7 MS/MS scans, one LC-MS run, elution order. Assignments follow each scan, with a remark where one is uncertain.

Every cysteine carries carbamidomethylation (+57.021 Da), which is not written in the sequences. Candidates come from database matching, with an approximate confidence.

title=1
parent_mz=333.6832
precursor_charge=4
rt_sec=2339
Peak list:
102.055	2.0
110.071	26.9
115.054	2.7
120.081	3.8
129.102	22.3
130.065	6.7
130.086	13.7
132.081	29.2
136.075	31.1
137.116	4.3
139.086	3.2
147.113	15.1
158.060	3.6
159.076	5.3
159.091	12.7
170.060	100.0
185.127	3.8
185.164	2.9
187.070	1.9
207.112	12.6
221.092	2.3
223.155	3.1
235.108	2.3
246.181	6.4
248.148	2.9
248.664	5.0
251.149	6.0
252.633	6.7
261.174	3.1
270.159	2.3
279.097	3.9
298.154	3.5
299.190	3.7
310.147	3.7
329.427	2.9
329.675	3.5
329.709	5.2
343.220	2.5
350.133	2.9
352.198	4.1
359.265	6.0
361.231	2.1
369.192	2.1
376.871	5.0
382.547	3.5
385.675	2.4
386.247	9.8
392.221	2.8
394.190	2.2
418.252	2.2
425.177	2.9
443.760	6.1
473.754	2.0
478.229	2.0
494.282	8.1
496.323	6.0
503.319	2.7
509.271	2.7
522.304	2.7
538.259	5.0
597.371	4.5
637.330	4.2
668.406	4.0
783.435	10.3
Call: WKAYDATHLVK (secure)
Mods: none | Precursor error: +0.2 ppm | Backbone bonds with an ion: 10 of 10 | Species: Homo sapiens
Fragment matches:
Y immonium: 136.075
H immonium: 110.071
y1-H2O: 129.102
y1: 147.113
y1-NH3: 130.086
W immonium: 159.091
y7: 783.435
y2: 246.181
y4: 496.323
y3: 359.265
y4^2+: 248.664
y5: 597.371
int(THL): 352.198
y6: 668.406
y5^2+: 299.190
y10^3+: 382.547
b2-NH3: 298.154
precursor-NH3^4+ isotope: 329.675
precursor-NH3^4+: 329.427
int(DATH): 425.177
int(AYD): 350.133
y7^2+: 392.221
y9^2+: 509.271
b3-NH3: 369.192
y8^2+: 473.754
b8-H2O^2+: 478.229

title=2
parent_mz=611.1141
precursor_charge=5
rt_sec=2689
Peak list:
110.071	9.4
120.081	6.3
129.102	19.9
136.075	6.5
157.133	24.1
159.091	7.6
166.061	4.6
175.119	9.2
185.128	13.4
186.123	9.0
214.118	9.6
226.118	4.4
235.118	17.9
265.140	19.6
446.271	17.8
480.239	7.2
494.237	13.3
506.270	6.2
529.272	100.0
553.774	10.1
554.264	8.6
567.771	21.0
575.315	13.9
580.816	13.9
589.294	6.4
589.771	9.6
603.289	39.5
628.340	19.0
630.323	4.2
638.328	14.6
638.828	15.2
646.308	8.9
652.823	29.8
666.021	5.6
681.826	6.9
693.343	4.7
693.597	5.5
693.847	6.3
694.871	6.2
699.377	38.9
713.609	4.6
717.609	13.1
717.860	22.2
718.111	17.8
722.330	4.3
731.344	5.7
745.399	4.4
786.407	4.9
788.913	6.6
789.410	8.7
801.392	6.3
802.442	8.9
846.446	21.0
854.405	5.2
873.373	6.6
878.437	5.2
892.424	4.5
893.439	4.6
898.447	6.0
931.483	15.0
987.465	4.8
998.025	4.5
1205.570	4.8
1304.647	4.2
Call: LAPHMQNAGHPHALSTLDTKENLEGTLR (secure)
Mods: none | Precursor error: -0.5 ppm | Backbone bonds with an ion: 15 of 27 | Species: Homo sapiens
Fragment matches:
a2: 157.133
y4: 446.271
y11^2+ isotope: 638.828
y8: 931.483
y11^2+: 638.328
y10^2+: 580.816
y5: 575.315
b2: 185.128
H immonium: 110.071
y1: 175.119
y3-H2O^2+: 186.123
b12^2+: 646.308
y7: 802.442
y14^2+ isotope: 789.410
b13^2+: 681.826
y14^2+: 788.913
y12^2+: 694.871
int(PHALS): 506.270
y24^3+: 878.437
y18^2+: 998.025
y13^2+: 745.399

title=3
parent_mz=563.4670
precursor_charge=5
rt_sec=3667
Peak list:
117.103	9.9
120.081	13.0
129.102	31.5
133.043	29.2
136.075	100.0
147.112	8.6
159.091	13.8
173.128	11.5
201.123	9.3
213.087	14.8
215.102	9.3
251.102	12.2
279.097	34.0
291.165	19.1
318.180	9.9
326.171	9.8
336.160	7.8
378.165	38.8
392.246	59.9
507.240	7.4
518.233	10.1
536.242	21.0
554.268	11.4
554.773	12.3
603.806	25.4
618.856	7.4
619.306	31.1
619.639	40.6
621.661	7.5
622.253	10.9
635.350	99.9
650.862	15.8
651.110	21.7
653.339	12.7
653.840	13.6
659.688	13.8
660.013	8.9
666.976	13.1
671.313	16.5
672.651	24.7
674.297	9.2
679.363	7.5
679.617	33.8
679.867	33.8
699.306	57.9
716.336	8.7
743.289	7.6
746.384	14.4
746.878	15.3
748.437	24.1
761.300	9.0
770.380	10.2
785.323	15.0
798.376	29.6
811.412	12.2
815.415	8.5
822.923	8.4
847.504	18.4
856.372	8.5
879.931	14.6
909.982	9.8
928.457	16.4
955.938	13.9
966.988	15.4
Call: ERYSYVCPDLVKEFNKYDTDGSK (probable)
Mods: only the fixed ones | Precursor error: -1.0 ppm | Backbone bonds with an ion: 10 of 22 | Species: Homo sapiens
Fragment matches:
Y immonium: 136.075
b5: 699.306
y16^3+ isotope: 619.639
y1-H2O: 129.102
y16^3+: 619.306
b6: 798.376
C(cam) immonium: 133.043
y17^3+: 672.651
b4: 536.242
y3: 291.165
a5: 671.313
y16^2+: 928.457
y7: 785.323
y15^2+: 879.931
F immonium: 120.081
a6: 770.380
b4-H2O: 518.233
int(PDL): 326.171
y12^2+: 716.336
y1: 147.112
y5: 507.240

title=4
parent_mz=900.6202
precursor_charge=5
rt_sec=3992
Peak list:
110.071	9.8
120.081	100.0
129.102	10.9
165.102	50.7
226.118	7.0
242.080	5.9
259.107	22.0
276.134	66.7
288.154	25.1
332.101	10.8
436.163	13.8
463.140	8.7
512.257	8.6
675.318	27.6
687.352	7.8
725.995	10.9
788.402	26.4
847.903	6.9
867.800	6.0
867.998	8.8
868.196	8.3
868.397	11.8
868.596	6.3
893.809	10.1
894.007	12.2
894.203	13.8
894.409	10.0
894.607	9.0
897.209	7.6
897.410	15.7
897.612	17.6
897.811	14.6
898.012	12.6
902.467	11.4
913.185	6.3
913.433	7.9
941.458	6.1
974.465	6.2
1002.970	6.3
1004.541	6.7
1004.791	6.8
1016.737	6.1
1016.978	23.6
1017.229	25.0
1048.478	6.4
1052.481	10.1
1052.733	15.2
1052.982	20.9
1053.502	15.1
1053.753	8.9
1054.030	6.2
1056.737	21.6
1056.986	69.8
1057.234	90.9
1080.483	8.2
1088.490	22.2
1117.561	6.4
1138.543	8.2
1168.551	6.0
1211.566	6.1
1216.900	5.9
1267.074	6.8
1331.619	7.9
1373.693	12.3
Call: FQCGNMIFDNKEIKLENLEPEHEYKCDSEILYNNHK (uncertain)
Fragment matches:
F immonium: 120.081
b2: 276.134
y5: 675.318
y6: 788.402
y17^2+: 1088.490
b2-NH3: 259.107
precursor-NH3^5+ 2nd isotope: 897.612
precursor-NH3^5+ isotope: 897.410
precursor-NH3^5+ 3rd isotope: 897.811
b3: 436.163
y17^3+: 725.995
y1-H2O: 129.102
int(CGN): 332.101
H immonium: 110.071
int(CGNM): 463.140
y4: 512.257
precursor-NH3^5+: 897.209
y9: 1117.561
y29^3+: 1216.900

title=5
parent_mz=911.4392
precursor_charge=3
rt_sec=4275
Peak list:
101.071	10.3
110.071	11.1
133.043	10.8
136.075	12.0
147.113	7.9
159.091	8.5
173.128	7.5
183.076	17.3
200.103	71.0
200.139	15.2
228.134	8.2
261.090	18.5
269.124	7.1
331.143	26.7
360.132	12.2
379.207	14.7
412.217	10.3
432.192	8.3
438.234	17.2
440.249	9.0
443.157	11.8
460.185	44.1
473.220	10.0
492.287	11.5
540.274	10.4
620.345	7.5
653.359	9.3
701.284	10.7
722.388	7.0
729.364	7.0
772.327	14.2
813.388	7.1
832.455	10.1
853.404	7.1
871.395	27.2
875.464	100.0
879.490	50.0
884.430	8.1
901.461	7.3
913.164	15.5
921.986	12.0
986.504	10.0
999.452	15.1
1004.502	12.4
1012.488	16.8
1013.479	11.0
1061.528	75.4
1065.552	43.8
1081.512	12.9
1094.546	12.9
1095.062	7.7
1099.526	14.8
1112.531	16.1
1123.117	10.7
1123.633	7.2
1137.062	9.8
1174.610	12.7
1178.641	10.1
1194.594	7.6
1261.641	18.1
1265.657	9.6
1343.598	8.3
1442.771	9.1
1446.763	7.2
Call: AQMEPGSAVGALCAQSIGEPGTQMTLK (secure)
Mods: only the fixed ones | Precursor error: -0.8 ppm | Backbone bonds with an ion: 17 of 26 | Species: Homo sapiens
Fragment matches:
y8: 875.464
y10: 1061.528
b2: 200.103
b4: 460.185
b9: 871.395
b3: 331.143
int(ME): 261.090
y12: 1261.641
b2-NH3: 183.076
y8^2+: 438.234
b12: 1112.531
b11: 999.452
b8: 772.327
y11: 1174.610
y9: 1004.502
int(CAQ): 360.132
b4-NH3: 443.157
y4: 492.287
C(cam) immonium: 133.043
b7: 701.284
Q immonium: 101.071
int(PGSAV): 412.217
y23^2+: 1137.062
a4: 432.192
b14: 1343.598
int(AVG): 228.134
y1: 147.113
y5: 620.345

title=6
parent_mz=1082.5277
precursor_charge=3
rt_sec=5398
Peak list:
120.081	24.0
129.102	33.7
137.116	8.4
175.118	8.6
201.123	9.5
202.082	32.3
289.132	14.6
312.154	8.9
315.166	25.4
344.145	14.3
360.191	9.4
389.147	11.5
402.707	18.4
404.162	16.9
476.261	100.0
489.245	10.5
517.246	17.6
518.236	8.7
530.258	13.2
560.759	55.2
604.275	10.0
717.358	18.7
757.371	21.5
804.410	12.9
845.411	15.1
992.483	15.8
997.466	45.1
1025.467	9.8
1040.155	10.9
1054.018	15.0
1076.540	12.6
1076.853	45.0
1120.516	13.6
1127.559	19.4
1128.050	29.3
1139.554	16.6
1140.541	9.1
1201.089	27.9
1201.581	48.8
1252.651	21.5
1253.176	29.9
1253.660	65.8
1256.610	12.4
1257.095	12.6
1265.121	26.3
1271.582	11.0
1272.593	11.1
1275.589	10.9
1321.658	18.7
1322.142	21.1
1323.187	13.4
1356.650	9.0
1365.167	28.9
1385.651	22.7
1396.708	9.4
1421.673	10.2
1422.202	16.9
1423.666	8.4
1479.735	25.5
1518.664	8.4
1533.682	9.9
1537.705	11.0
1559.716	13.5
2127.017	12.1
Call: KCDISLQFFLPFSLGKEDGSGDRGDGPFR (probable)
Mods: only the fixed ones | Precursor error: +0.0 ppm | Backbone bonds with an ion: 13 of 28 | Species: Homo sapiens
Fragment matches:
y4: 476.261
y11^2+: 560.759
y22^2+ isotope: 1201.581
y19^2+: 997.466
precursor-NH3^3+: 1076.853
int(GSG): 202.082
y25^2+: 1365.167
y22^2+: 1201.089
y23^2+: 1265.121
b12-NH3: 1479.735
int(GKE): 315.166
F immonium: 120.081
b25^2+: 1385.651
b10: 1252.651
y21^2+: 1127.559
y24^2+: 1321.658
b6: 717.358
y7^2+: 402.707
b4: 517.246
b3: 404.162
b9: 1139.554
b8: 992.483
b7: 845.411
y20^2+: 1054.018
b2: 289.132
y11: 1120.516
y7: 804.410
precursor-H2O^3+: 1076.540
y23-NH3^2+: 1256.610
int(CDI): 389.147
a4: 489.245
b5: 604.275
int(IS): 201.123
y25-NH3^2+: 1356.650
y1: 175.118

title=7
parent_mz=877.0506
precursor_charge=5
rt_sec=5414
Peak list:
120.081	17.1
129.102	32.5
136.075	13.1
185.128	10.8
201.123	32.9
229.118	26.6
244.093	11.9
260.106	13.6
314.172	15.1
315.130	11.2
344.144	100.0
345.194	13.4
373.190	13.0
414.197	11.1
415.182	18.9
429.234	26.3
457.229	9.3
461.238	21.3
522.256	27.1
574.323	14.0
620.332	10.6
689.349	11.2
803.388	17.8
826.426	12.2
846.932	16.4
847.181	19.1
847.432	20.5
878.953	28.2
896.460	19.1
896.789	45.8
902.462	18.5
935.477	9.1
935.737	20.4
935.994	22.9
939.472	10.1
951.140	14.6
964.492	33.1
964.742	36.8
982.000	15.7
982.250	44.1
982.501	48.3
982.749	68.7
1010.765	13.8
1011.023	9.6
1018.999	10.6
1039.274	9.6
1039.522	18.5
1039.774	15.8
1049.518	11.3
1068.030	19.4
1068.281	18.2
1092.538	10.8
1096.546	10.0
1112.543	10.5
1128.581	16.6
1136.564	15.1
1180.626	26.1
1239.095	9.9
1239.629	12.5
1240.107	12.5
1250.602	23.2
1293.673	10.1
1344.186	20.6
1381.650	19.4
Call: IDDIADGAVKPPPNKYPIFFFGTHETAFLGPKDLFPYDK (uncertain)
Fragment matches:
b3: 344.144
a2: 201.123
y1-H2O: 129.102
y4: 522.256
b2: 229.118
a4: 429.234
y23^2+: 1344.186
b17^2+: 896.460
int(DDIA): 415.182
F immonium: 120.081
y29^3+: 1128.581
Y immonium: 136.075
y21^3+: 826.426
int(ADG): 244.093
int(ADGA): 315.130
y16^2+: 939.472
y21^2+: 1239.095
b4: 457.229

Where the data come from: Sample species: Homo sapiens. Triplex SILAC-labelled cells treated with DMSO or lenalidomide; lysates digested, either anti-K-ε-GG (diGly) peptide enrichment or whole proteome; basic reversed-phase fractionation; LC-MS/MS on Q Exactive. Cleavage enzyme: trypsin. Spectra were acquired by HCD fragmentation.